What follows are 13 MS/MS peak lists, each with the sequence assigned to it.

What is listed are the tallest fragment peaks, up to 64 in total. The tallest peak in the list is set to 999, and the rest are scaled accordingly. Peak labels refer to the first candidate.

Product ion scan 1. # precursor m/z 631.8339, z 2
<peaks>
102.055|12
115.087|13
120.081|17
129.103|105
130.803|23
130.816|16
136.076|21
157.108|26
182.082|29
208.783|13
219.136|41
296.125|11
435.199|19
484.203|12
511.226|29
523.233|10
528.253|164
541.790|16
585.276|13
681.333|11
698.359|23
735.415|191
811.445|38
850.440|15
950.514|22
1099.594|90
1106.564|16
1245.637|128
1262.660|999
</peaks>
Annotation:
136.08 immonium Y
182.08 y(1)
296.13 y(3)
435.20 y(4)-17
511.23 b(4)-17
528.25 b(4)
585.28 b(5)
681.33 b(6)-17
698.36 b(6)
735.42 y(7)
811.45 b(7)
850.44 y(8)
950.51 b(8)-17
1106.56 y(10)
1262.66 parent
Candidates: {"RQQDGLLRGGY": 0.99}
Share of listed intensity explained: 75%; Cleavages seen: 8 of 10; Protein's organism: Homo sapiens

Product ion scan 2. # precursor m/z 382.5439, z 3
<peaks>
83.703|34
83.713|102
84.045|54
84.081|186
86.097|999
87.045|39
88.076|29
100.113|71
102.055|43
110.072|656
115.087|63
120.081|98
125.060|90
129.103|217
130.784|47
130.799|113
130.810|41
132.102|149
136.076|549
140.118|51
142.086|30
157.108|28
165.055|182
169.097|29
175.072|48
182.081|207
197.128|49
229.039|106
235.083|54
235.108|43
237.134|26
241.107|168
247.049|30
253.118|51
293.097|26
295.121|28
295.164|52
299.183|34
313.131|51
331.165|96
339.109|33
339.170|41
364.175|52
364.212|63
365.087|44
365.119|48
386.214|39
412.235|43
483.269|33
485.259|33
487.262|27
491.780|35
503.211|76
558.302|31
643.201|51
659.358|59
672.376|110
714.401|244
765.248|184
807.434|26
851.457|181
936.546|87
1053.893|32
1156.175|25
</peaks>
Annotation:
86.10 immonium L/I
110.07 immonium H
136.08 immonium Y
182.08 y(1)
295.16 y(2)
299.18 b(3)
386.21 b(4)
487.26 b(5)
558.30 b(6)
659.36 y(5)
714.40 b(7)
851.46 b(8)
Candidates: {"RAASTARHLY": 0.99}
Share of listed intensity explained: 47%; Cleavages seen: 7 of 9; Protein's organism: Homo sapiens

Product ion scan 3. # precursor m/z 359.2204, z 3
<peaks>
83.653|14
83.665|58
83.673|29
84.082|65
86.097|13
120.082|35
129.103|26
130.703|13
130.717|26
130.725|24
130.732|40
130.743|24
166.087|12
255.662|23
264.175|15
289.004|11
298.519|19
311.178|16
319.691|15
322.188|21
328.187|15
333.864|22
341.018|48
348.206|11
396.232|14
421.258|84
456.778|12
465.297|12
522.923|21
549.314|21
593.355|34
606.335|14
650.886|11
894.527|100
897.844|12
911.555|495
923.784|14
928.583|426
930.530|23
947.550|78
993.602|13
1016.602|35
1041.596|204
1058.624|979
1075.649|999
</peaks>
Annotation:
84.08 immonium K-17
120.08 immonium F
166.09 y(1)
255.66 b(5)-17(2+)
264.18 b(5)(2+)
319.69 b(6)-17(2+)
322.19 y(2)
396.23 y(7)(2+)
421.26 y(3)
549.31 y(4)
606.34 y(5)
930.53 y(8)-17
947.55 y(8)
1075.65 parent
Candidates: {"KRKGGQVRF": 0.90}
Share of listed intensity explained: 34%; Cleavages seen: 7 of 8; Protein's organism: Homo sapiens

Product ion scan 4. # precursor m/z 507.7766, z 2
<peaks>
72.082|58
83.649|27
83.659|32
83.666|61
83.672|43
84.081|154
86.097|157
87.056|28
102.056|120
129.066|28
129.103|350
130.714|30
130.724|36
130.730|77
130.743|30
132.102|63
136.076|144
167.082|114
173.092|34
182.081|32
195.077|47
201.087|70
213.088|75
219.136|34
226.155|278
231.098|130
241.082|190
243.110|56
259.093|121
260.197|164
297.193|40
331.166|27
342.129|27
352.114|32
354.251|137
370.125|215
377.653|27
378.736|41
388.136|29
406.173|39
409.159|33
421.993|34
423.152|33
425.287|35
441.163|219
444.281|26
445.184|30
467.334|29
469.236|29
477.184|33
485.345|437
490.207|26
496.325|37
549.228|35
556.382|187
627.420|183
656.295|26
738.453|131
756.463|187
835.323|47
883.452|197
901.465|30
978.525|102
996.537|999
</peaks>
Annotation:
84.08 immonium K-17
86.10 immonium L/I
102.06 a(1)
132.10 y(1)
173.09 EA-28 internal
201.09 EA internal
226.16 PK internal
231.10 a(2)
241.08 b(2)-18
259.09 b(2)
260.20 y(2)
297.19 APK internal
354.25 PKK internal
370.13 b(3)-18
378.74 y(7)(2+)
388.14 b(3)
425.29 APKK internal
441.16 b(4)-18
467.33 y(4)-18
485.35 y(4)
556.38 y(5)
627.42 y(6)
738.45 y(7)-18
756.46 y(7)
883.45 b(8)
Candidates: {"EEEAAPKKI": 0.99}
Share of listed intensity explained: 54%; Cleavages seen: 6 of 8; Protein's organism: Homo sapiens

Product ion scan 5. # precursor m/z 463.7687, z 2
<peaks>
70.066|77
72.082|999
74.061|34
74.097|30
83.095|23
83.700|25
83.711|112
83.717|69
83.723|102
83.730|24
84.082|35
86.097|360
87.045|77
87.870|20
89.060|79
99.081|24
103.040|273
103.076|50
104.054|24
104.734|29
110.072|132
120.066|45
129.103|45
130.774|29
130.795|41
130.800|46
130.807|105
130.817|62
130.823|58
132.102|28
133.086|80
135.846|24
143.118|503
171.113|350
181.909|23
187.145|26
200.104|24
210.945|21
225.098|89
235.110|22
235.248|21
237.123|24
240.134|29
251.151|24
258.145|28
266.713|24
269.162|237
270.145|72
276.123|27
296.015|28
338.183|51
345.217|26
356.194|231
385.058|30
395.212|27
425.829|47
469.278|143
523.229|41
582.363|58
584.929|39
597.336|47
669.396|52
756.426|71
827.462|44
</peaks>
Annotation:
72.08 immonium V
86.10 immonium L/I
110.07 immonium H
132.10 y(1)
143.12 a(2)
171.11 b(2)
225.10 SH internal
240.13 b(3)-18
251.15 y(2)-18
258.15 b(3)
269.16 y(2)
338.18 y(3)-18
356.19 y(3)
469.28 y(4)
582.36 y(5)
669.40 y(6)
756.43 y(7)
827.46 y(8)
Candidates: {"VASSILSHI": 0.99}
Share of listed intensity explained: 61%; Cleavages seen: 8 of 8; Protein's organism: Homo sapiens

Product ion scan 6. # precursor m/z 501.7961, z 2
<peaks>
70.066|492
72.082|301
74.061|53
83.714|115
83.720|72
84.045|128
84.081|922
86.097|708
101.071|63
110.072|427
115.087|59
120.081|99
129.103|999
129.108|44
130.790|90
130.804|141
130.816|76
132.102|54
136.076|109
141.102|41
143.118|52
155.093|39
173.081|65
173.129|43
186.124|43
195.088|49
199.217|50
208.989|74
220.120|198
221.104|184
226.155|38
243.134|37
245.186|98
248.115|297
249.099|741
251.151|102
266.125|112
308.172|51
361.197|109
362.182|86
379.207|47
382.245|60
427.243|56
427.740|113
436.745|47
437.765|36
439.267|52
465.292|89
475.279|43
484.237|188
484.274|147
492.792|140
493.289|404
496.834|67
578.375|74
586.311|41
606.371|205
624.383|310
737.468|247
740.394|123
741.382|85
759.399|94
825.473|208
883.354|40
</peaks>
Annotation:
84.05 immonium Q-17
84.08 immonium K-17
86.10 immonium L/I
101.07 a(1)
110.07 immonium H
132.10 y(1)
186.12 GK internal
195.09 GH internal
245.19 y(2)
248.12 b(2)-18
249.10 b(2)-17
251.15 HL internal
266.13 b(2)
308.17 HLG internal
361.20 b(3)-18
362.18 b(3)-17
379.21 b(3)
382.25 y(3)
427.24 b(8)-18(2+)
427.74 b(8)-17(2+)
437.77 y(8)(2+)
439.27 y(4)
492.79 parent-18(2+)
624.38 y(6)
737.47 y(7)
740.39 b(7)-18
741.38 b(7)-17
Candidates: {"QHLGKGHLL": 0.99}
Share of listed intensity explained: 51%; Cleavages seen: 7 of 8; Protein's organism: Homo sapiens

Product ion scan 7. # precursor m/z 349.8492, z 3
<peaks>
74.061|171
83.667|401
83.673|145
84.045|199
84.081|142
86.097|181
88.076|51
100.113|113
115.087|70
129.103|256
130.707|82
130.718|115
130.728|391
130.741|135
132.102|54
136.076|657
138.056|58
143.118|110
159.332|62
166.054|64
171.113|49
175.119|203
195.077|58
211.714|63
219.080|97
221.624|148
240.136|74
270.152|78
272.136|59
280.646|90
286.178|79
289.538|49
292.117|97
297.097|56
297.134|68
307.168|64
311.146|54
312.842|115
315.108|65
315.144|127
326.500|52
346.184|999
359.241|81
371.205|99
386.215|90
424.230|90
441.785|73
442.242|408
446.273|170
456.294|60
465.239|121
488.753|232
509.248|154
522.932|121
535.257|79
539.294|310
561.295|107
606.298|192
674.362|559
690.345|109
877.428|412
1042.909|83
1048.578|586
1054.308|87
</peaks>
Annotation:
136.08 immonium Y
143.12 a(2)
171.11 b(2)
175.12 y(1)
221.62 b(4)(2+)
270.15 b(5)(2+)
272.14 y(2)-17
346.18 y(3)
371.21 VRD internal
424.23 b(4)-18
442.24 b(4)
488.75 y(8)(2+)
509.25 y(4)
539.29 b(5)
606.30 y(5)
877.43 y(7)
Candidates: {"AVRDPYGNR": 0.99}
Share of listed intensity explained: 40%; Cleavages seen: 6 of 8; Protein's organism: Homo sapiens

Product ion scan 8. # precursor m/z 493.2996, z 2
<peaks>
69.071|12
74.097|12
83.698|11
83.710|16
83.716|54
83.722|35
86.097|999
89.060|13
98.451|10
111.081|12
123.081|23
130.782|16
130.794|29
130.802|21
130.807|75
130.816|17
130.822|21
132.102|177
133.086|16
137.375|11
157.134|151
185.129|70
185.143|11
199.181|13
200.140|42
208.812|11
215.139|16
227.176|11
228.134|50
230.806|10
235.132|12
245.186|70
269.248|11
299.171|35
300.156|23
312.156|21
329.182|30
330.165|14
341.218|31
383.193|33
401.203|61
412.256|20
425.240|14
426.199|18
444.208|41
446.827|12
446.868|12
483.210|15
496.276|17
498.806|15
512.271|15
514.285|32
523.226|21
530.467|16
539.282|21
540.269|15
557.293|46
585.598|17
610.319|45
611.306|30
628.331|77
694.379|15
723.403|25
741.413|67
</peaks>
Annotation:
86.10 immonium L/I
132.10 y(1)
157.13 a(2)
185.13 b(2)
200.14 IN-28 internal
215.14 TI internal
227.18 y(2)-18
228.13 IN internal
245.19 y(2)
300.16 b(3)
312.16 LDT-18 internal
329.18 TIN internal
330.17 LDT internal
341.22 INI internal
383.19 b(4)-18
401.20 b(4)
444.21 DTIN internal
496.28 b(5)-18
514.29 b(5)
610.32 b(6)-18
611.31 b(6)-17
628.33 b(6)
723.40 b(7)-18
741.41 b(7)
Candidates: {"ALDTINILL": 0.99}
Share of listed intensity explained: 73%; Cleavages seen: 7 of 8

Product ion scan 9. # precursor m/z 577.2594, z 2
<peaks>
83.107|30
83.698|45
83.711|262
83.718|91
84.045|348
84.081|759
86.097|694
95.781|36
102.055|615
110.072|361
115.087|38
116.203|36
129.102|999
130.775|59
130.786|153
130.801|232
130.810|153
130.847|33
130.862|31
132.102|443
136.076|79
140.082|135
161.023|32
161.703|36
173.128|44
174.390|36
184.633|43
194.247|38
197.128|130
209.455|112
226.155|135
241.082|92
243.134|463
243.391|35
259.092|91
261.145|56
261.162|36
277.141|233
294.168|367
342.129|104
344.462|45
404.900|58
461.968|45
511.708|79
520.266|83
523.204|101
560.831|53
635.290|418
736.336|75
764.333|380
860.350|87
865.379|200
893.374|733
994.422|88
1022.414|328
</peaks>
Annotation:
84.05 immonium E-18
86.10 immonium L/I
102.06 immonium E
110.07 immonium H
132.10 y(1)
241.08 EE-18 internal
243.13 y(2)-18
259.09 EE internal
261.15 y(2)
277.14 b(2)-17
294.17 b(2)
342.13 PED internal
511.71 b(8)(2+)
520.27 b(4)
635.29 b(5)
736.34 a(6)
764.33 b(6)
860.35 y(7)
865.38 a(7)
893.37 b(7)
994.42 a(8)
1022.41 b(8)
Candidates: {"HRPEDEEEL": 0.99}
Share of listed intensity explained: 60%; Cleavages seen: 6 of 8; Protein's organism: Homo sapiens

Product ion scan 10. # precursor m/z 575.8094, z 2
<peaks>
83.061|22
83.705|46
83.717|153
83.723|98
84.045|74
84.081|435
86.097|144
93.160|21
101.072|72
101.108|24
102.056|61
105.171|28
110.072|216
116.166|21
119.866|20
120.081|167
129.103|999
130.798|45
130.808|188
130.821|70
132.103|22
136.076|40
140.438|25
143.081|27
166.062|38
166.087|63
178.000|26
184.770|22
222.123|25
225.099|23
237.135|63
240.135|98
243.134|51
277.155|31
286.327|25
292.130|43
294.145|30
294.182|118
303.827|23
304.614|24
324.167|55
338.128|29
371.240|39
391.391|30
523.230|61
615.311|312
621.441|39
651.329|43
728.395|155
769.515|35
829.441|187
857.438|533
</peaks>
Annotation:
84.05 immonium E-18
84.08 immonium K-17
86.10 immonium L/I
101.11 immonium K
102.06 immonium E
120.08 immonium F
166.09 y(1)
277.16 y(2)-17
294.18 y(2)
371.24 b(3)
615.31 b(5)
728.40 b(6)
829.44 a(7)
857.44 b(7)
Candidates: {"LTREDLEKF": 0.99}
Share of listed intensity explained: 45%; Cleavages seen: 5 of 8

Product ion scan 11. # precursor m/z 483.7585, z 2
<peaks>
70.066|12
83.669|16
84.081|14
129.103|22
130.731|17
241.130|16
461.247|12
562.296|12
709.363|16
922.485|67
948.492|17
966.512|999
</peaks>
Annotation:
241.13 b(2)-17
461.25 y(5)
562.30 y(6)
709.36 y(7)
966.51 parent
Candidates: {"TRFTGATGR": 0.90}
Share of listed intensity explained: 87%; Cleavages seen: 3 of 8; Protein's organism: Homo sapiens

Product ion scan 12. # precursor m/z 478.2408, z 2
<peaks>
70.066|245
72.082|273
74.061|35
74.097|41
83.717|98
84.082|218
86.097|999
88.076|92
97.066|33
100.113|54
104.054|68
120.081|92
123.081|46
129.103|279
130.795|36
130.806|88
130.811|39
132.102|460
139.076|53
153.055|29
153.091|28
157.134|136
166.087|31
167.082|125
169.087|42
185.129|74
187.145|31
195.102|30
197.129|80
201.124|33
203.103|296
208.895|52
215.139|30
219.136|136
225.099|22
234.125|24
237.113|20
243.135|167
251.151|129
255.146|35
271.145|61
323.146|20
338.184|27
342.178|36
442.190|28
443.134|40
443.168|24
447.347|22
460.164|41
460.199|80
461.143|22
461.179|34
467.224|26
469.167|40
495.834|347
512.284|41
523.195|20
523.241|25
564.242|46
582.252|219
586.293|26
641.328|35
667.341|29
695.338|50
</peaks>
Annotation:
86.10 immonium L/I
132.10 y(1)
243.14 y(2)-18
251.15 b(2)
338.18 b(3)
467.22 b(4)
469.17 HSED internal
564.24 b(5)-18
582.25 b(5)
667.34 a(6)
695.34 b(6)
Candidates: {"LHSEDIEL": 0.98}
Share of listed intensity explained: 36%; Cleavages seen: 6 of 7; Protein's organism: Homo sapiens

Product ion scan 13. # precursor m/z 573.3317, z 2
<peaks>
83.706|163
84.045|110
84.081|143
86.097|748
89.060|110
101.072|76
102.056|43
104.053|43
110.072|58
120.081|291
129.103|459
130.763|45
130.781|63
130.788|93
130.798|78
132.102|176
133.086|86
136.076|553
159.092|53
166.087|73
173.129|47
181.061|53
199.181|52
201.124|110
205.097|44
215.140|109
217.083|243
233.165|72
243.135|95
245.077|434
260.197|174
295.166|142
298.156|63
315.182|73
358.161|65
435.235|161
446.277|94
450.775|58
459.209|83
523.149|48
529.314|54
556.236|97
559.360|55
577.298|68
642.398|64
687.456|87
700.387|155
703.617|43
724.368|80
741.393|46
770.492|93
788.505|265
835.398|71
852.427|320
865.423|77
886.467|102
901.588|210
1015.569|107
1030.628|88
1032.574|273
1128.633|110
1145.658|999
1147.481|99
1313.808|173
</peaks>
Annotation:
84.05 immonium E-18
84.08 immonium K-17
86.10 immonium L/I
102.06 immonium E
132.10 y(1)
159.09 immonium W
217.08 a(2)
245.08 b(2)
260.20 y(2)
358.16 b(3)
446.28 y(3)
459.21 b(4)
529.31 TKIW internal
559.36 y(4)
687.46 y(5)
700.39 b(6)
770.49 y(6)-18
788.51 y(6)
886.47 b(7)
901.59 y(7)
1030.63 y(8)
1145.66 parent
Candidates: {"DELTKIWKI": 0.99}
Share of listed intensity explained: 47%; Cleavages seen: 8 of 8; Protein's organism: Homo sapiens

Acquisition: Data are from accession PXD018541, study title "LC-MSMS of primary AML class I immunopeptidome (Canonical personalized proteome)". The analysed material came from Homo sapiens. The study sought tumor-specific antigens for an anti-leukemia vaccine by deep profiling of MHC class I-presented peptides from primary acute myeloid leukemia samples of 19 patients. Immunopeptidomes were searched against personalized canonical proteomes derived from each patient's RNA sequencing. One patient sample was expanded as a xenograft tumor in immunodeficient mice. About 98 million thawed leukemic blasts were snap-frozen. MHC class I peptides were immunopurified and analysed by label-free LC-MS/MS on a Q Exactive HF, mostly in two technical replicates per sample. No protease step here; the peptides were measured undigested. Instrument used: Q Exactive HF.